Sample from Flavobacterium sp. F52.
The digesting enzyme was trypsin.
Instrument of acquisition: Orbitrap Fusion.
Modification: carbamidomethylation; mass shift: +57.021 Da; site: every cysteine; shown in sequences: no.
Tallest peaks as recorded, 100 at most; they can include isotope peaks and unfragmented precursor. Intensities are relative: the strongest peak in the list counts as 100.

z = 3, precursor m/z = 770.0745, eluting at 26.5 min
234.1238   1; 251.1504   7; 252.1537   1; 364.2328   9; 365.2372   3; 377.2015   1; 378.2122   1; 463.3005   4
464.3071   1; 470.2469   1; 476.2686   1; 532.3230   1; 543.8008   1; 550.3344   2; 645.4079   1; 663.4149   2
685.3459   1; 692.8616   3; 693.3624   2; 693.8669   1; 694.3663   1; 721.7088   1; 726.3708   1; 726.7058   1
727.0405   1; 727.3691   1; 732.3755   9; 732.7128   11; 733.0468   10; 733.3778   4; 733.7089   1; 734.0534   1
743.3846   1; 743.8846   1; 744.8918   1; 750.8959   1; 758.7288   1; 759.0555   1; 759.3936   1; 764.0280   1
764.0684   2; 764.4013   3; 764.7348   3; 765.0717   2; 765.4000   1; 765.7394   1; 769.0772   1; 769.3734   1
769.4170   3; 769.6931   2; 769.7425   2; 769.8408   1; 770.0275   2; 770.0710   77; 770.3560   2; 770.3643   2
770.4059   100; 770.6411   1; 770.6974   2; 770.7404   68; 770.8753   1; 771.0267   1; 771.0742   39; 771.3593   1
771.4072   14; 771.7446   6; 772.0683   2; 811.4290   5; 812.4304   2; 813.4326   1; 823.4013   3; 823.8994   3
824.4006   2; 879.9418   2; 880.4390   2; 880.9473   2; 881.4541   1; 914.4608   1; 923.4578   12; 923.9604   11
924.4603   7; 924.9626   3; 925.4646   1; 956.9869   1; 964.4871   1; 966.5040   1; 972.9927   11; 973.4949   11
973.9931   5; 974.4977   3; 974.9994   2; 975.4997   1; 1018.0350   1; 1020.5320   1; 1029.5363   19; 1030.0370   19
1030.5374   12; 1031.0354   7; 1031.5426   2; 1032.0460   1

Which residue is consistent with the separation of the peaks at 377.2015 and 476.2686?
Peak-to-peak difference 99.0671; matches valine (V), residue mass 99.0684.

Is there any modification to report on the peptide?
Nope.

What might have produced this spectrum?
IHLVSICTPNSFKPTHVTEK - 99%

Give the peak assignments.
y3 (377.2015), y4 (476.2686), y7 (811.4290), y9 2+ (543.8008), y12 2+ (692.8616), y13 2+ (743.3846), y14 2+ (823.4013), y15 2+ (879.9418), y16 2+ (923.4578), y17 2+ (972.9927), y18 2+ (1029.5363), y19 3+ (732.3755), b2 (251.1504), b3 (364.2328), b4 (463.3005), b5 (550.3344), b6 (663.4149), b12 2+ (685.3459), b17 2+ (966.5040), y16-H2O 2+ (914.4608), y17-NH3 2+ (964.4871), y18-H2O 2+ (1020.5320), b5-H2O (532.3230), b6-H2O (645.4079), precursor-H2O 3+ (764.0684), precursor 3+ (770.0710), b2 isotope (252.1537), b3 isotope (365.2372), b4 isotope (464.3071), y12 2+ isotope (693.3624), y12 2+ 2nd isotope (693.8669), y12 2+ 3rd isotope (694.3663), y19 3+ isotope (732.7128), y19 3+ 2nd isotope (733.0468), y19 3+ 3rd isotope (733.3778), y13 2+ isotope (743.8846), precursor-H2O 3+ isotope (764.4013), precursor-H2O 3+ 2nd isotope (764.7348), precursor-H2O 3+ 3rd isotope (765.0717), precursor 3+ isotope (770.4059), precursor 3+ 2nd isotope (770.7404), precursor 3+ 3rd isotope (771.0742), y7 isotope (812.4304), y7 2nd isotope (813.4326), y14 2+ isotope (823.8994), y14 2+ 2nd isotope (824.4006), y15 2+ isotope (880.4390), y15 2+ 2nd isotope (880.9473), y15 2+ 3rd isotope (881.4541), y16 2+ isotope (923.9604), y16 2+ 2nd isotope (924.4603), y16 2+ 3rd isotope (924.9626), y17 2+ isotope (973.4949), y17 2+ 2nd isotope (973.9931), y17 2+ 3rd isotope (974.4977), y18 2+ isotope (1030.0370), y18 2+ 2nd isotope (1030.5374), y18 2+ 3rd isotope (1031.0354)